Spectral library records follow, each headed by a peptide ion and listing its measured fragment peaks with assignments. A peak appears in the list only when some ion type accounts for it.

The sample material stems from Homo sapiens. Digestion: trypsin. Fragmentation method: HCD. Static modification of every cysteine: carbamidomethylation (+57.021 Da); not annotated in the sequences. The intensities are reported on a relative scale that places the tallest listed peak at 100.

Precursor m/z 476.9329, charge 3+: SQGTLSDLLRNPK
- 129.102;10% = y1-H2O
- 130.087;3% = y1-NH3
- 147.114;6% = y1
- 159.077;6% = internal GT
- 198.088;3% = b2-H2O
- 199.071;10% = b2-NH3
- 216.098;28% = b2
- 226.155;9% = y2-H2O
- 244.166;24% = y2
- 358.208;3% = y3
- 370.743;10% = y6(2+)
- 428.255;3% = y7(2+)
- 471.771;21% = y8(2+)
- 514.310;9% = y4
- 528.314;17% = y9(2+)
- 578.838;13% = y10(2+)
- 598.342;13% = y11-H2O(2+)
- 607.349;100% = y11(2+)
- 610.371;3% = y5-NH3
- 627.393;14% = y5
- 662.865;30% = y12-NH3(2+)
- 723.445;3% = y6-NH3
- 740.481;15% = y6
- 838.474;6% = y7-NH3
- 855.507;11% = y7
- 924.528;6% = y8-H2O
- 925.511;7% = y8-NH3
- 942.538;29% = y8
P(correct): 99%